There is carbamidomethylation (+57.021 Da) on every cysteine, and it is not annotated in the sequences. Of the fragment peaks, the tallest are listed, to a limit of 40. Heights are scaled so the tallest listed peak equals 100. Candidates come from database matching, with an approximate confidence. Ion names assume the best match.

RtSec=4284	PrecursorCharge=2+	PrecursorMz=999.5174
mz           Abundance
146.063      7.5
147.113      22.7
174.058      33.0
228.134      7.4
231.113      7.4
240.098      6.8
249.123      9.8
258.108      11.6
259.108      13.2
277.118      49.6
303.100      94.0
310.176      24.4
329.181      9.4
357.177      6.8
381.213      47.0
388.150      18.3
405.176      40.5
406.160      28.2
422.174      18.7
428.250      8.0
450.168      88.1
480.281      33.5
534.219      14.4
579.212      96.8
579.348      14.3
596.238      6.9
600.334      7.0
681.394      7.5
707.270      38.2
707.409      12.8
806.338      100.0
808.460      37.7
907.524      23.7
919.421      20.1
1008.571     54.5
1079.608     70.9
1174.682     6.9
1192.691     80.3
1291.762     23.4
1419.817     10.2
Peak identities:
m/z 806.338: b6+
m/z 579.212: b4+
m/z 303.100: b2+
m/z 450.168: b3+
m/z 1192.691: y11+
m/z 1079.608: y10+
m/z 1008.571: y9+
m/z 277.118: int EF
m/z 381.213: y3+
m/z 405.176: int FEQ
m/z 707.270: b5+
m/z 808.460: y7+
m/z 480.281: y4+
m/z 174.058: b1+
m/z 406.160: int EFE
m/z 310.176: y2+
m/z 907.524: y8+
m/z 1291.762: y12+
m/z 147.113: y1+
m/z 919.421: b7+
m/z 422.174: a3+
m/z 388.150: int EFE-H2O
m/z 534.219: int EFEQ
m/z 579.348: y5+
m/z 259.108: int EF-H2O
m/z 707.409: y6+
m/z 258.108: int EQ
m/z 1419.817: y13+
m/z 249.123: int EF-CO
m/z 329.181: int VTQ
m/z 428.250: int VTQV
m/z 146.063: a1+
m/z 228.134: int QV
m/z 1174.682: y11-H2O+
m/z 357.177: int EQV
m/z 240.098: int EQ-H2O
What it could be:
1. (ac)-MEFEQVLATVTQVVAYK [near certain, 99%]
PTMs: acetylation on the N-terminus
Molecular formula: C91H144N20O28S
Precursor error: +1.1 ppm
Matched intensity: 98%
Bonds covered: 16 of 16
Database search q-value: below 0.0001
Protein: NECAP PHear domain-containing protein (QR46_1188, A0A132NXN0)
Precursor neutral mass: 1997.020 Da
Residues whose order the peaks leave open: none

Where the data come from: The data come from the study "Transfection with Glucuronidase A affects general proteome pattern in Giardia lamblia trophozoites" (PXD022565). Organism: Giardia duodenalis assemblage B. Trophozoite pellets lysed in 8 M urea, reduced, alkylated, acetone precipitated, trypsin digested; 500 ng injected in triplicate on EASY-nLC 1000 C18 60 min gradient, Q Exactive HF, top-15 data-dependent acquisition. Experimental condition: strain: WBC6; material: trophozoites; genotype: wild type (untransfected); medium: modified TYI-S-33. The peptides result from digestion with trypsin. Fragmentation by HCD; spectra measured on Q Exactive HF.